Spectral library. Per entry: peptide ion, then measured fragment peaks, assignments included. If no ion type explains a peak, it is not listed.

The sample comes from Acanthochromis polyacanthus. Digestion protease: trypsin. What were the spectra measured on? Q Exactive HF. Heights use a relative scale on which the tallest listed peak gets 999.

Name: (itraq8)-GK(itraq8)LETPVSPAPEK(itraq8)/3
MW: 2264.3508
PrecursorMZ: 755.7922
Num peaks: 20
256.130 111 SPA internal
284.159 100 PVS internal
305.210 482 cleaved tag
339.209 325 y3++
362.232 98 b1
397.768 116 b2++
451.316 839 y1
518.831 309 b4++
560.358 136 b5-H2O++
569.356 294 b5++
580.361 150 y2
667.419 188 b7++
677.412 999 y3
701.929 112 b8-H2O++
710.934 146 b8++
748.449 190 y4
845.502 539 y5
932.535 244 y6
1036.664 109 b4
1119.696 108 b5-H2O
Certainty: 0.99

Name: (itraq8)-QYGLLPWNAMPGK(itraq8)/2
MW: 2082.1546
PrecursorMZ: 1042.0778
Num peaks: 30
284.139 45 PW internal
305.210 163 cleaved tag
398.182 97 PWN internal
405.273 71 a1
433.269 555 b1
451.316 249 y1
469.219 122 PWNA internal
508.337 52 y2
568.336 86 a2
596.331 168 b2
600.256 37 PWNAM internal
605.390 999 y3
653.354 286 b3
736.433 136 y4
738.443 197 a4
749.410 27 b4-NH3
766.438 543 b4
807.468 57 y5
851.532 92 a5
862.496 31 b5-NH3
879.522 637 b5
921.513 51 y6
1107.583 27 y7
1162.642 33 b7
1204.642 222 y8
1276.685 38 b8
1317.719 35 y9
1347.735 61 b9
1478.761 42 b10
1479.772 46 b10 iso1
Certainty: 0.99

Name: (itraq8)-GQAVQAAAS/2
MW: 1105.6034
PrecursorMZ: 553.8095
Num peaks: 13
101.071 298 imm(Q)
106.050 93 y1
159.075 120 y2-H2O
177.087 154 y2
271.138 78 QAA internal
299.169 68 QAV internal
305.209 129 cleaved tag
490.291 295 b2
533.336 71 a3
561.328 999 b3
660.396 582 b4
788.455 284 b5
859.491 138 b6
Certainty: 0.99

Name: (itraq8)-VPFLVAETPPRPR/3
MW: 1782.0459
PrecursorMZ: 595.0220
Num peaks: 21
102.055 130 imm(E)
112.087 62 imm(R-NH3)
175.120 193 y1
272.172 145 y2
305.210 322 cleaved tag
358.213 269 PFL internal
376.284 127 a1
404.279 999 b1
457.280 58 PFLV internal
525.324 59 y4
605.353 66 y5-NH3
622.376 232 y5
648.394 303 b3
690.399 38 y12++
723.421 117 y6
761.480 286 b4
852.467 59 y7
906.479 117 y8-NH3
923.509 128 y8
1005.551 47 y9-NH3
1022.566 99 y9
Certainty: 0.99

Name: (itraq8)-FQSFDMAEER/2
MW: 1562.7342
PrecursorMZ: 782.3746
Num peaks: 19
102.055 81 imm(E)
104.053 64 imm(M)
112.087 97 imm(R-NH3)
158.092 133 y1-NH3
175.119 999 y1
287.135 78 y2-NH3
304.162 567 y2
305.212 346 cleaved tag
424.285 132 a1
452.277 372 b1
580.339 158 b2
635.281 607 y5
750.308 88 y6
897.379 100 y7
929.464 237 b5
984.400 198 y8
1094.454 66 y9-H2O
1095.447 139 y9-NH3
1112.470 153 y9
Certainty: 0.99

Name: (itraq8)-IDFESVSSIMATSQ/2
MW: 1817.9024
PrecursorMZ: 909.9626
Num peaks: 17
101.071 163 imm(Q)
104.053 223 imm(M)
130.050 351 y1-NH3
147.076 999 y1
216.098 180 y2-H2O
217.081 230 y2-NH3
234.109 868 y2
305.210 426 cleaved tag
418.294 571 b1
533.321 481 b2
809.431 300 b4
878.449 392 b5-H2O
896.470 293 b5
995.534 249 b6
1151.585 527 b8-H2O
1169.589 171 b8
1264.662 201 b9-H2O
Certainty: 0.90